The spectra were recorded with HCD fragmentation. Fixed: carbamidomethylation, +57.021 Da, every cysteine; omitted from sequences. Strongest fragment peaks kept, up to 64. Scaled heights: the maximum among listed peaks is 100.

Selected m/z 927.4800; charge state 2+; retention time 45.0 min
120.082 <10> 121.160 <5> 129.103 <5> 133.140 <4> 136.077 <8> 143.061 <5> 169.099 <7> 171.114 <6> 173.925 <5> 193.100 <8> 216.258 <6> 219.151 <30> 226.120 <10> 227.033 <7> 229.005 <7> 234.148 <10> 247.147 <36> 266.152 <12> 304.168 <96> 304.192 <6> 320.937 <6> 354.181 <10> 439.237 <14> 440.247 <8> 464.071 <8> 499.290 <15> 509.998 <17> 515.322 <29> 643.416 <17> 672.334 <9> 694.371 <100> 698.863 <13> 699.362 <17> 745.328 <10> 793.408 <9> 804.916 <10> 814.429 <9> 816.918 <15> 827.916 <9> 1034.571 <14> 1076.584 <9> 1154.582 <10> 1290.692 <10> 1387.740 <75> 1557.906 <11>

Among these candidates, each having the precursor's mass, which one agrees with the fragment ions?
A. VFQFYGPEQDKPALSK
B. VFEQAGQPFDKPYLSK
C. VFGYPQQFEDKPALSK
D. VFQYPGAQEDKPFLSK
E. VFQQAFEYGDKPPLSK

C fits best. Matched ions (b and y): 4 for A, 2 for B, 9 for C, 2 for D and 2 for E.

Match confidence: 99%
Assignments: 694.371: y12++; 304.168: b3; 1387.740: y12; 247.147: b2; 219.151: a2; 515.322: y5; 643.416: y6; 1034.571: y9; 234.148: y2; 120.082: F immonium; 745.328: int. PQQFED; 354.181: int. PQQ; 1290.692: y11; 226.120: int. PQ; 136.077: Y immonium; 169.099: int. PA; 129.103: y1-H2O